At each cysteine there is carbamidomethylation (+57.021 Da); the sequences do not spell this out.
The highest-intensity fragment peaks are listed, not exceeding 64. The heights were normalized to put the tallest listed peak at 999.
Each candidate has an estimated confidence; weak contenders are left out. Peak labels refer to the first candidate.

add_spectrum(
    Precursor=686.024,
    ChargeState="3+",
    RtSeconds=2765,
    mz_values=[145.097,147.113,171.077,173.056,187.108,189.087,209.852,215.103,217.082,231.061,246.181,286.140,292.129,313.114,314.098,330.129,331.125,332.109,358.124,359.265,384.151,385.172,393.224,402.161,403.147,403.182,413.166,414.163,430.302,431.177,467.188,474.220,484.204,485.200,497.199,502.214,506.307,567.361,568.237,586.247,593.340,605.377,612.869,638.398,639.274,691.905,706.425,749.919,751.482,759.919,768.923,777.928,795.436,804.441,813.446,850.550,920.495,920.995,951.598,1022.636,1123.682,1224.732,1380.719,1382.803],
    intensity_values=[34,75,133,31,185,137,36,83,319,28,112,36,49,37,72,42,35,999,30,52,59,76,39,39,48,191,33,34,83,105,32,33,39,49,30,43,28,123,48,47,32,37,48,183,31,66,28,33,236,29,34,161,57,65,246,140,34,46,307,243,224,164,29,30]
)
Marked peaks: 147.113: y1, 246.181: y2, 359.265: y3, 430.302: y4, 567.361: y5, 638.398: y6, 751.482: y7, 850.550: y8, 951.598: y9, 1022.636: y10, 1123.682: y11, 1224.732: y12, 612.869: y12(2+), 1382.803: y14, 691.905: y14(2+), 777.928: y16(2+), 813.446: y17(2+), 920.495: y19(2+), 217.082: b2, 332.109: b3, 431.177: b4, 502.214: b5, 768.923: y16-H2O(2+), 804.441: y17-H2O(2+), 314.098: b3-H2O, 413.166: b4-H2O, 484.204: b5-H2O, 189.087: a2, 403.182: a4, 474.220: a5, 173.056: int(GD), 187.108: int(DV-CO), 215.103: int(DV), 231.061: int(N[Deamidated]D), 286.140: int(DVA), 330.129: int(N[Deamidated]DV), 331.125: int(GDGT), 393.224: int(LAHA), 920.995: y19(2+) M+1
Best hit: TN[Deamidated]DVAGDGTTTATVLAHAIVK
Confidence in the match: probable
Modified residues: deamidation on N2
Share of listed intensity explained: 83%
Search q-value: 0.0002
Measured neutral mass: 2055.050 Da

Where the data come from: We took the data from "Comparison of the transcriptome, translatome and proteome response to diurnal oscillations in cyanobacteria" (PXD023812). This one is from Synechocystis sp. PCC 6803 substr. GT-I. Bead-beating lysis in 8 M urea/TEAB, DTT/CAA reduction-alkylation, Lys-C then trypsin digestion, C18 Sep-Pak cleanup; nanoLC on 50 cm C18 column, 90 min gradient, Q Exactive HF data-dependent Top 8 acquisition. The sample: strain: PCC 6803 substrain GT-I; material: cells; medium: BG-11; setting: turbidostat photobioreactor, artificial day-night light regime, 7% CO2. The enzyme used for digestion was trypsin. MS instrument: Q Exactive HF | fragmentation: HCD.